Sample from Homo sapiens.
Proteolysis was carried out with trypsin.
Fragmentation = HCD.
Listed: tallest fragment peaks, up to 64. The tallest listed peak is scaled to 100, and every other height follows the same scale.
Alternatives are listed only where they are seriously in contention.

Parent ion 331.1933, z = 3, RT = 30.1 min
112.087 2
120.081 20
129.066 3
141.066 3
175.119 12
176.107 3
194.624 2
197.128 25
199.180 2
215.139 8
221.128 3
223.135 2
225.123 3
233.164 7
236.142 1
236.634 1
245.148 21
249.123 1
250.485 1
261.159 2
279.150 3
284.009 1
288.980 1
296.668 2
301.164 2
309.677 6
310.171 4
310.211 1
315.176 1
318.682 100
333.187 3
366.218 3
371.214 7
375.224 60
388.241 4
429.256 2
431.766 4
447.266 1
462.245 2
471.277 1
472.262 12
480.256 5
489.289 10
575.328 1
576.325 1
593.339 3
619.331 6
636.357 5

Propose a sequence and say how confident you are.
ELIFTGRR 0.99

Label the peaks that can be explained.
112.087: imm R-17
120.081: imm F
175.119: y1
194.624: y3^2
215.139: a2
221.128: FT-28 internal
225.123: b2-18
233.164: IF-28 internal
236.142: y4-18^2
236.634: y4-17^2
245.148: y4^2
249.123: FT internal
250.485: y6^3
261.159: IF internal
309.677: y5-18^2
310.171: y5-17^2
315.176: TGR internal
318.682: y5^2
366.218: y6-18^2
371.214: y3-17
375.224: y6^2
388.241: y3
431.766: y7^2
462.245: FTGR internal
471.277: y4-18
472.262: y4-17
489.289: y4
619.331: y5-17
636.357: y5